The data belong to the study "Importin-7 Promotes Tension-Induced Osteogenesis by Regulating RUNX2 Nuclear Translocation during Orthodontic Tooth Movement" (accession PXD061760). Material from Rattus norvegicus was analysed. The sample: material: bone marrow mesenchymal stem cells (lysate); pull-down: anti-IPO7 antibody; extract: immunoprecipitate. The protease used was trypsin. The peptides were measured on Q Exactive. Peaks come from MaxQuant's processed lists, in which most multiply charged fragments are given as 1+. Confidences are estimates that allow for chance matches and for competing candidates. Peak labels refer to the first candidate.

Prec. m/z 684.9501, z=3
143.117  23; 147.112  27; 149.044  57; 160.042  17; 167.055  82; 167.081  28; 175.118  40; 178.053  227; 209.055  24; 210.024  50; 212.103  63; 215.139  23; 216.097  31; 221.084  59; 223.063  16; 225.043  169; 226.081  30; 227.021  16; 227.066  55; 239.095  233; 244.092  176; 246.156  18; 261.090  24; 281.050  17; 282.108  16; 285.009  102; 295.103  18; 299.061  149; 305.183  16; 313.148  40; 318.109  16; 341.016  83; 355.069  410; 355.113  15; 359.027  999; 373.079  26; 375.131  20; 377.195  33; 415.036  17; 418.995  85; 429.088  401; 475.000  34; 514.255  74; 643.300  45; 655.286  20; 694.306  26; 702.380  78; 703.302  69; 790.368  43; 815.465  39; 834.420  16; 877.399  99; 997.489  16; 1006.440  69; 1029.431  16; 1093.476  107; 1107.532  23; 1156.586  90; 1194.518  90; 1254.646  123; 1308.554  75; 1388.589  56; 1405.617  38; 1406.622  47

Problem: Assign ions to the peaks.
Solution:
175.118: y1
246.156: y2
377.195: y3
514.255: y4
643.300: y5
790.368: y6
877.399: y7
1006.440: y8
1093.476: y9
1194.518: y10
1308.554: y11
1405.617: y12
703.302: y12^2
244.092: b2
375.131: b3
313.148: y5-H2O^2
1388.589: y12-NH3
694.306: y12-H2O^2
226.081: b2-H2O
227.066: b2-NH3
216.097: a2
318.109: int(MEG)
1406.622: y12 M+1

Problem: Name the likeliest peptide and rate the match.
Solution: DQMEGSPNTSESFEHMAR [very strong, 99%]

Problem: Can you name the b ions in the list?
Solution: b2 and b3.

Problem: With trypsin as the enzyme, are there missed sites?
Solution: No site was missed.